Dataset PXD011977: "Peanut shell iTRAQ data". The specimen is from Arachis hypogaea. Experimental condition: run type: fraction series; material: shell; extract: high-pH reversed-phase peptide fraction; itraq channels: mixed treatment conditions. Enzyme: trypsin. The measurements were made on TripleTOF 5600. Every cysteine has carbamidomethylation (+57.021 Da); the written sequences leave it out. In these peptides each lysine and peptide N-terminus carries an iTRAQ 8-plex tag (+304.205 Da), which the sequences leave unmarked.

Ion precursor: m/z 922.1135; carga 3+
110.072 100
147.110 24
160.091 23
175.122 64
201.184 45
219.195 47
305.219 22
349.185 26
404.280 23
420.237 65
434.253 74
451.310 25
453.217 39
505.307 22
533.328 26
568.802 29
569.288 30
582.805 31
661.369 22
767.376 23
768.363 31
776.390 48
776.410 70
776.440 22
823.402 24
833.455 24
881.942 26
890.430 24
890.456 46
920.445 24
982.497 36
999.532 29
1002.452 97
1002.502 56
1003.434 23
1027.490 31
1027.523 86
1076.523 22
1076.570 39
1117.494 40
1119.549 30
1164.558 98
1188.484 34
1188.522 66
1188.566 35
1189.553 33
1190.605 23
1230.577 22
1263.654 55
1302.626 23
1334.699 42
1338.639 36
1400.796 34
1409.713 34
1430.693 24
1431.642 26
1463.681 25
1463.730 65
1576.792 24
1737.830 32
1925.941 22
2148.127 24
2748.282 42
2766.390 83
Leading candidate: DLQN(deam)NHHVAEIADYAVSEYDR (0.90) / DLQ(deam)NNHHVAEIADYAVSEYDR (0.05)
Same sequence; the site is what is uncertain.
Formula: C112[13C]7H178N33[15N]O42; Monoisotopic mass: 2763.3043 Da; From protein: Cystatin domain-containing protein (Ahy_A04g021117, A0A445DJF9); Observed mass: 2763.319 Da; Stretches of unproven order: V16-E18, Y19-D20
Marked peaks (first sequence): {"110.072": "imm H", "175.122": "y1", "420.237": "b1", "453.217": "y3", "533.328": "b2", "661.369": "b3", "768.363": "y6", "776.410": "b4", "881.942": "b13++", "890.456": "b5", "1002.452": "y8", "1027.523": "b6", "1117.494": "y9", "1164.558": "b7", "1188.522": "y10", "1263.654": "b8", "1334.699": "b9", "1463.730": "b10", "1576.792": "b11", "1737.830": "y15", "1925.941": "b14"}